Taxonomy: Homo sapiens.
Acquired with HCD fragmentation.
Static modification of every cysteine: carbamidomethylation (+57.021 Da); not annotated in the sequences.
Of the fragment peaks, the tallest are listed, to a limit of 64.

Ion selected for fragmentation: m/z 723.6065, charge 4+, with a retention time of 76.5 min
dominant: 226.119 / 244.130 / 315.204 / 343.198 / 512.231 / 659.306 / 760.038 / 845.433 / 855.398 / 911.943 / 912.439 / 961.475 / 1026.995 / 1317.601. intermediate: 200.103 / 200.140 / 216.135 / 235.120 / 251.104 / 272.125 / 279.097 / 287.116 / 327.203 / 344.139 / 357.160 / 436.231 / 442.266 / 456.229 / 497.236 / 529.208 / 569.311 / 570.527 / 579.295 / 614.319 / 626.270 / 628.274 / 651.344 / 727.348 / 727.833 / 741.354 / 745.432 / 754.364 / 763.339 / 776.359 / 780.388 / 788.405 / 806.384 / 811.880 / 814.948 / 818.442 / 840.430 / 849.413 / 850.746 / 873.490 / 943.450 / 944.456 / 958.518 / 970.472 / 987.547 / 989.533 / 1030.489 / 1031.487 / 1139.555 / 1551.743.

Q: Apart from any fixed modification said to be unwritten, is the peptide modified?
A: Nope.

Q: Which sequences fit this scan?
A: VSGVVGDPQMVLSAPHPGLSEAHNPAGHM (99%)

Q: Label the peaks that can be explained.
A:
b3-H2O+ 226.119
y18++ isotope 912.439
a4+ 315.204
b3+ 244.130
b4+ 343.198
y19++ 961.475
y18++ 911.943
y13+ 1317.601
y22+++ 760.038
y5+ 512.231
y17++ 855.398
y20++ 1026.995
y13++ 659.306
y15++ 776.359
PH internal 235.120
PQM internal 357.160
PQMV internal 456.229
y2+ 287.116
VGD internal 272.125
y6+ 626.270
y16++ 811.880
y3+ 344.139
b10+ 970.472
y14++ 727.833
y7+ 763.339
b7+ 614.319
b5+ 442.266
y22++ 1139.555
PQMVL internal 569.311
a3+ 216.135

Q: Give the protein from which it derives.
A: Transcription factor E2-alpha (TCF3, P15923), residues 626 to 654.

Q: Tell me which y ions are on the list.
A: y2, y3, y5, y6, y7, y13, y14, y15, y16, y17, y18, y19, y20 and y22.